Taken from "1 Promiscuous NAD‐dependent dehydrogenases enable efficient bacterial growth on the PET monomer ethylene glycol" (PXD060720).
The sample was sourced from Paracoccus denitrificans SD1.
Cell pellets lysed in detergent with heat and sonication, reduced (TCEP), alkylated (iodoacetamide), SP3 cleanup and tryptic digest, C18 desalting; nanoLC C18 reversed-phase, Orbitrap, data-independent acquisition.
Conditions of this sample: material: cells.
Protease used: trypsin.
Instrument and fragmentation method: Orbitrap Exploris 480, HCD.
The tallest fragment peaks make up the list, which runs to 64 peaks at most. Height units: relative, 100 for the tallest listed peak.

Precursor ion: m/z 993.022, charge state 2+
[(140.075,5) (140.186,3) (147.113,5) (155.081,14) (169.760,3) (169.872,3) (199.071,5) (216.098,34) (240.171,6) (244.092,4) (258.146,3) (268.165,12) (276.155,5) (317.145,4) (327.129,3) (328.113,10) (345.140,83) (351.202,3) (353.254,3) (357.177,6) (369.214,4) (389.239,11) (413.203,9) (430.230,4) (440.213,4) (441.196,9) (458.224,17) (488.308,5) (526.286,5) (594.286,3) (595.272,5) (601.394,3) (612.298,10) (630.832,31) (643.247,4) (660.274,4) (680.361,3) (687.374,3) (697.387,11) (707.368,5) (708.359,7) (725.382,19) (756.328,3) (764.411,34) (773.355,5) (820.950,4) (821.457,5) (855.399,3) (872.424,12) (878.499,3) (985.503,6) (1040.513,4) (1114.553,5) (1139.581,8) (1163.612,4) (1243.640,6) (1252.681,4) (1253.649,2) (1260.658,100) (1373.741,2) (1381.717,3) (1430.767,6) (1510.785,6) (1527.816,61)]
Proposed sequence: TNELPGLPGNNNYLVLEK (very strong)
Mods: none | Bonds covered: 13 of 17 | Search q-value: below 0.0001 | Order not fixed by the main ion series: T1-N2, G9-N11, N12-Y13
What each peak is: y1 at 147.113; PG internal at 155.081; b2-NH3 at 199.071; b2 at 216.098; NE internal at 244.092; y2-H2O at 258.146; LPG internal at 268.165; y2 at 276.155; a3 at 317.145; b3-H2O at 327.129; b3-NH3 at 328.113; b3 at 345.140; NEL internal at 357.177; y3 at 389.239; a4 at 430.230; b4-H2O at 440.213; b4-NH3 at 441.196; b4 at 458.224; y4 at 488.308; b6-H2O at 594.286; b6-NH3 at 595.272; y5 at 601.394; b6 at 612.298; y11++ at 630.832; PGNNNY internal at 660.274; y12++ at 687.374; a7 at 697.387; b7-H2O at 707.368; b7-NH3 at 708.359; b7 at 725.382; y14++ at 764.411; y15++ at 820.950; y15++ iso1 at 821.457; y7 at 878.499; y10 at 1163.612; y11-NH3 at 1243.640; y11 at 1260.658; y12 at 1373.741; y13 at 1430.767; y14-NH3 at 1510.785; y14 at 1527.816